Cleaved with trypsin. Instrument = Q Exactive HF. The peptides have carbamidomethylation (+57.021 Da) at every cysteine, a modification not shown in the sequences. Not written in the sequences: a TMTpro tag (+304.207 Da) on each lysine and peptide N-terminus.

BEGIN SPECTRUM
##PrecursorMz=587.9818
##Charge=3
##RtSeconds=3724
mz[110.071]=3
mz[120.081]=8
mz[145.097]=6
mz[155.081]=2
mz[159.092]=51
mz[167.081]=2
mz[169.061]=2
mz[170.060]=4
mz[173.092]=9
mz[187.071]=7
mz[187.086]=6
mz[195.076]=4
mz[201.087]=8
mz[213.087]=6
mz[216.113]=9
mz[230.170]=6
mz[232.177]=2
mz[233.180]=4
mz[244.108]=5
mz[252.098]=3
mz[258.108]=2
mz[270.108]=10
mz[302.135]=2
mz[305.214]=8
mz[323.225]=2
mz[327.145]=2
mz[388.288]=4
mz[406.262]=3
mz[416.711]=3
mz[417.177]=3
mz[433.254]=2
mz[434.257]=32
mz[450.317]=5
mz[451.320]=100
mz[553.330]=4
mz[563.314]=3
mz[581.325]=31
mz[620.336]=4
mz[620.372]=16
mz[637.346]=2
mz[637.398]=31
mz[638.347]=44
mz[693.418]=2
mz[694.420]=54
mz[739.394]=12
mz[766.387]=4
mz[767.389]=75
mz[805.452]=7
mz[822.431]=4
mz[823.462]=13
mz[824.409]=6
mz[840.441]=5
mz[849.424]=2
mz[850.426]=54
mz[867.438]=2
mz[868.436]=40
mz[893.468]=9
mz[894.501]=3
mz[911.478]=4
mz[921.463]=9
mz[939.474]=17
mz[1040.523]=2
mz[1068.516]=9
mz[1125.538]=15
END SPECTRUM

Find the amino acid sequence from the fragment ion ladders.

Precursor record: m/z 587.9818 | charge 3+ | neutral mass 1760.924 Da.

y series read C-terminus first; origin at water plus a proton (19.018):
y1 451.320: +432.302 = K(+304.21)
y2 637.398: +186.078 = W
y3 694.420: +57.022 = G
y4 823.462: +129.042 = E
y5 894.501: +71.039 = A
Subtracting the last y ion from MH+: 867.43 = a gap of unknown composition

The b series is read from the N-terminus and starts from a proton (1.007):
b1 434.257: +433.250 = E with the terminal +304.21
b2 581.325: +147.068 = F
b3 638.347: +57.022 = G
b4 767.389: +129.042 = E
b5 868.436: +101.047 = T
b6 939.474: +71.038 = A
b7 1068.516: +129.042 = E
b8 1125.538: +57.022 = G
MH+ less water exceeds the last b ion by 618.38, corresponding to possibly K(+304.21) + W

Calculated mass 1760.923 Da; matched peptide EFGETAEGWK.

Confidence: firm, 99%
Identified fragments:
* 120.08 = immonium F
* 145.10 = int. TA-CO
* 155.08 = int. TA-H2O
* 159.09 = immonium W
* 169.06 = int. GE-H2O
* 173.09 = int. TA
* 187.07 = int. GE
* 201.09 = int. AE
* 216.11 = int. GW-CO
* 244.11 = int. GW
* 258.11 = int. AEG
* 302.14 = int. ETA
* 305.21 = whole tag
* 406.26 = a1
* 434.26 = b1
* 451.32 = y1
* 553.33 = a2
* 563.31 = b2-H2O
* 581.33 = b2
* 620.34 = b3-H2O
* 620.37 = y2-NH3
* 637.40 = y2
* 638.35 = b3
* 694.42 = y3
* 739.39 = a4
* 767.39 = b4
* 805.45 = y4-H2O
* 823.46 = y4
* 840.44 = a5
* 850.43 = b5-H2O
* 868.44 = b5
* 894.50 = y5
* 911.48 = a6
* 921.46 = b6-H2O
* 939.47 = b6
* 1040.52 = a7
* 1068.52 = b7
* 1125.54 = b8